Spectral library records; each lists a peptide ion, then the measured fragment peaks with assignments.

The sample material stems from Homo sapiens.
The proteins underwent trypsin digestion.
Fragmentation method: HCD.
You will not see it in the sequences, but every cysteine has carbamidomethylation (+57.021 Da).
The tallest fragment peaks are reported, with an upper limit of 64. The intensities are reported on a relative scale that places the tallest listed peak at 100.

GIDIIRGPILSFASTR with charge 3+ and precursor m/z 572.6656
110.072:26; 120.081:35 imm F; 128.385:5; 129.102:6; 133.043:7; 136.076:6; 143.118:88 a2; 171.113:10 b2; 173.092:8; 173.129:100 int LS-CO;
175.120:12 y1; 180.098:5; 197.129:5; 199.180:7; 201.087:22; 201.124:37 int LS; 205.625:6; 207.113:7 int SF-CO; 211.182:7; 229.119:7 int ID;
235.107:6 int SF; 266.161:8; 284.171:7; 286.140:11 b3; 347.987:6; 348.210:5; 363.196:8 y3; 434.234:27 y4; 434.699:6; 581.307:8 y5;
659.387:8 y12++; 668.333:26 y6; 697.846:6; 715.931:10 y13++; 751.130:6; 773.442:29 y14++; 935.578:10 b9; 1048.574:12 y10; 1100.635:6; 1491.239:7
Confidence: near certain

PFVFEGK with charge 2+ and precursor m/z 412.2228
110.072:1; 120.082:24 imm F; 129.066:1; 129.094:2; 129.103:39 y1-H2O; 130.087:12 y1-NH3; 130.095:1; 136.076:15; 140.729:1; 141.067:1;
141.103:3; 147.113:10 y1; 149.044:1; 157.134:59; 169.097:2; 175.120:15; 185.129:12; 186.124:15 y2-H2O; 187.073:1 int EG; 187.109:6 y2-NH3;
204.135:71 y2; 213.088:1; 217.135:100 a2; 219.151:24 int FV-CO; 245.130:51 b2; 247.146:24 int FV; 249.124:2 int FE-CO; 249.160:2; 254.149:1; 261.125:7;
271.178:3; 277.120:12 int FE; 295.013:8; 297.156:2; 301.141:1; 305.993:6; 306.948:2; 315.168:34 y3-H2O; 327.079:22; 333.179:22 y3;
334.142:7 int FEG; 344.199:13 b3; 349.195:3; 350.137:3; 360.193:2; 369.127:9; 376.189:2 int VFE; 394.216:6 int FVF; 416.231:2; 434.243:3;
451.269:34; 462.239:2 y4-H2O; 480.248:48 y4; 490.258:2; 495.264:2; 523.261:5 int FVFE; 526.757:1; 566.296:14; 579.317:57 y5; 637.334:51;
726.386:43 y6
Confidence: near certain

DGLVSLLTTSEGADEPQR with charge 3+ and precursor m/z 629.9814
120.081:15; 129.102:12; 130.086:4; 136.076:14; 147.113:9; 169.133:4; 171.077:7 int TS-H2O; 173.056:10 b2; 173.129:20 int SL-CO; 175.120:23 y1;
185.092:7; 185.165:4; 187.072:4 int EG; 187.144:7 int LT-CO; 189.088:14 int TS; 199.071:8 int SE-H2O; 199.181:7; 200.619:7 y3++; 201.123:29 int SL; 215.139:8 int LT;
216.098:3; 217.082:11 int SE; 217.137:9; 245.077:7 int DE; 258.145:28 a3; 282.182:16; 284.009:4; 286.140:85 b3; 311.172:4; 314.208:4 int SLL;
355.123:3; 355.163:9 int EPQ; 383.205:8 y3-NH3; 385.210:21 b4; 397.246:4; 400.231:73 y3; 415.257:4 int SLLT; 454.975:4; 468.245:16; 496.994:8;
511.263:9 y4-H2O; 529.274:53 y4; 567.314:9 b6-H2O; 585.323:9 b6; 643.301:7 y12-H2O++; 644.300:47 y5; 657.399:7; 688.379:9; 698.410:9 b7; 715.333:18 y6;
768.432:18; 769.425:11; 772.358:100 y7; 814.434:4; 823.418:4; 867.526:14; 884.387:4; 901.398:32 y8; 908.490:4; 931.453:7;
988.434:37 y9; 1015.499:4; 1089.484:24 y10; 1190.541:18 y11
Confidence: near certain

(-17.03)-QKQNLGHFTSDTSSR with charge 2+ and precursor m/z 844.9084
110.072:2 imm H; 129.103:2; 175.120:11 y1; 222.125:7 b2-H2O; 239.114:3; 240.135:5 b2; 243.110:5 int QN; 262.152:5 y2; 349.185:9 y3; 350.186:12 b3-H2O;
356.192:5 int QNL; 368.194:7 b3; 405.213:5; 420.189:3; 450.233:83 y4; 465.210:12 b4-NH3; 482.236:14 b4; 550.297:6; 560.289:3; 565.260:9 y5;
567.330:16 a5; 577.314:6 b5-H2O; 578.299:14 b5-NH3; 595.327:22 b5; 635.322:9 b6-NH3; 652.283:18; 652.805:2 y12-NH3++; 653.298:6; 661.317:12 y12++; 716.337:8 y13-H2O++;
716.835:16 y13-NH3++; 717.326:11; 725.346:9 y13++; 725.846:11 y13++ 13C; 735.334:3 y7-H2O; 753.342:47 y7; 761.414:14 a7; 772.377:7 b7-NH3; 789.404:44 b7; 815.431:6;
822.892:5; 823.399:6; 826.895:3; 827.407:12; 827.887:8; 834.887:7; 835.903:44 precursor-H2O++; 836.399:92 precursor-NH3++; 882.402:4 y8-H2O; 900.412:70 y8;
908.483:4 a8; 936.475:26 b8; 1019.471:2; 1037.475:47 y9; 1094.494:100 y10; 1124.547:3 b10; 1207.576:24 y11; 1239.584:30 b11; 1321.621:11 y12; 1322.626:14 b12-H2O;
1323.600:6 b12-NH3; 1448.678:5; 1514.692:2 b14; 1515.721:2
Confidence: near certain